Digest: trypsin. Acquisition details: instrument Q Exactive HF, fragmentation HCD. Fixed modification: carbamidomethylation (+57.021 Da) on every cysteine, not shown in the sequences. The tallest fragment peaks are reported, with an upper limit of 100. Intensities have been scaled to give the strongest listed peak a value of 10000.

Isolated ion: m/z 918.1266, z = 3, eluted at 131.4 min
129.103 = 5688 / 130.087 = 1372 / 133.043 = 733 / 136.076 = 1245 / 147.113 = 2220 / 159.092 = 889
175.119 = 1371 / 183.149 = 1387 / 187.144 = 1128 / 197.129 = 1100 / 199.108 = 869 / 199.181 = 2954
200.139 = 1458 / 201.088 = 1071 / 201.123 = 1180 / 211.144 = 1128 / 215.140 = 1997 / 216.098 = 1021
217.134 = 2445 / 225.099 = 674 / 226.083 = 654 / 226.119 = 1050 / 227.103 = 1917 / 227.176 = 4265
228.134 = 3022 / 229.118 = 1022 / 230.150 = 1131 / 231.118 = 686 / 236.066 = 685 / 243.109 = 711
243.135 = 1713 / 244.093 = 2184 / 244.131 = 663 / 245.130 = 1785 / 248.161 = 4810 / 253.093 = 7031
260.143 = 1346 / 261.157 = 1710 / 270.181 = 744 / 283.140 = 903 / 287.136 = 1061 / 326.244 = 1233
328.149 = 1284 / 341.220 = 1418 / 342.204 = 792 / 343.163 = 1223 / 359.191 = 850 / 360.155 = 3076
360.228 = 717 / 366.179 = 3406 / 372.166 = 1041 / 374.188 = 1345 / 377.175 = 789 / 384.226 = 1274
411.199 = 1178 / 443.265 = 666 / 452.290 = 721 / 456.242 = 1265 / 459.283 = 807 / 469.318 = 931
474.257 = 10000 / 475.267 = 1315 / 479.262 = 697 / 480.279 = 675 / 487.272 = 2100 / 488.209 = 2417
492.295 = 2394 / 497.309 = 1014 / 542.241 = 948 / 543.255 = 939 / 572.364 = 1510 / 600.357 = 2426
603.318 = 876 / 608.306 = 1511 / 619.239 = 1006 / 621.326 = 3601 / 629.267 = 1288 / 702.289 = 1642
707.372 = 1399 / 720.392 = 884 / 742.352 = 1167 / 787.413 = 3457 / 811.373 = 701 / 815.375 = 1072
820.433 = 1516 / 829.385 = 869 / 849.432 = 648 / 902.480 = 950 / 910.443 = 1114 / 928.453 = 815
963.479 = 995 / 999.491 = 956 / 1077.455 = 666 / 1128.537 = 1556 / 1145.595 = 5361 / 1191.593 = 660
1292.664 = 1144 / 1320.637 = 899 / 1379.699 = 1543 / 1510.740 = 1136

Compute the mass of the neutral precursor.
M = (m/z − 1.00728) × 3 = 2751.358 Da.

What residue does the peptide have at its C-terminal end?
K = lysine.

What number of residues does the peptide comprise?
It has 23 residues.

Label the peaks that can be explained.
* 147.113 = y1
* 248.161 = y2
* 474.257 = y4
* 621.326 = y5
* 720.392 = y6
* 849.432 = y7
* 963.479 = y8
* 1191.593 = y10
* 1320.637 = y11
* 260.143 = b2
* 374.188 = b3
* 487.272 = b4
* 600.357 = b5
* 129.103 = y1-H2O
* 130.087 = y1-NH3
* 230.150 = y2-H2O
* 359.191 = y3-H2O
* 456.242 = y4-H2O
* 229.118 = y4-NH3²⁺
* 603.318 = y5-H2O
* 572.364 = a5
* 328.149 = PET internal
* 341.220 = NII internal
* 343.163 = DLN internal
* 360.155 = PFD internal
* 469.318 = KNII internal

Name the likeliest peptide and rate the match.
MKNIIPFDQMTIEDLNEVFPETK
Estimated probability: 0.99
Further peaks fit a co-eluting peptide: IIVMSFPLDNVDIGFR, charge 2, m/z 918.48; its peaks: y1 175.119, b2 227.176, b3 326.244, y4 492.295, y7 820.433, y10 1145.595, y11 1292.664, y12 1379.699, y13 1510.740